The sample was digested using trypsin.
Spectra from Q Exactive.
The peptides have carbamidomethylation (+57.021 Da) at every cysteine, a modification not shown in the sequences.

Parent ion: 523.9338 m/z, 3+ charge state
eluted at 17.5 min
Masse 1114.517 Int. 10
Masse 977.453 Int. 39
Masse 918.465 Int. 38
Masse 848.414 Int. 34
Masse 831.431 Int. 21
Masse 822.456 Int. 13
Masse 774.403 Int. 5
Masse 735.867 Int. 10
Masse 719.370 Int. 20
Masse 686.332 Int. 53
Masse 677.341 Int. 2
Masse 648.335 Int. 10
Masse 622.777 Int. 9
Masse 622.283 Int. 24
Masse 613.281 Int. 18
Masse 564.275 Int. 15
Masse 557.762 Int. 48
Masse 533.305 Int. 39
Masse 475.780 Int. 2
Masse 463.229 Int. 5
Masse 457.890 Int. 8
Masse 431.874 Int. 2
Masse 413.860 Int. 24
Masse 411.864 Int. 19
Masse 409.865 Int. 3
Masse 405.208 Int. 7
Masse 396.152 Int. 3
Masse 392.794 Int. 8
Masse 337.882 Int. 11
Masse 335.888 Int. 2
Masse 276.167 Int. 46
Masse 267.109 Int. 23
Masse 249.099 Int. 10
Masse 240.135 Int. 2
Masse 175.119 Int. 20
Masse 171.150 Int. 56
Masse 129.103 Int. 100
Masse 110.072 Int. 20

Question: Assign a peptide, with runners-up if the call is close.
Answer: VVKEHEEADKETR - near certain

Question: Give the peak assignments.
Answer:
m/z 171.150: a2
m/z 686.332: y11(2+)
m/z 557.762: y9(2+)
m/z 276.167: y2
m/z 977.453: y8
m/z 533.305: y4
m/z 848.414: y7
m/z 622.283: y10(2+)
m/z 267.109: int. EH
m/z 175.119: y1
m/z 110.072: imm(H)
m/z 719.370: y6
m/z 613.281: y10-H2O(2+)
m/z 735.867: y12(2+)
m/z 249.099: int. EH-H2O
m/z 648.335: y5
m/z 1114.517: y9
m/z 457.890: y11(3+)
m/z 405.208: y3
m/z 396.152: int. EHE
Likely also present: KSGPITGGSSR [z=2] - y5 463.229, y6 564.275, y9 831.431, y10 918.465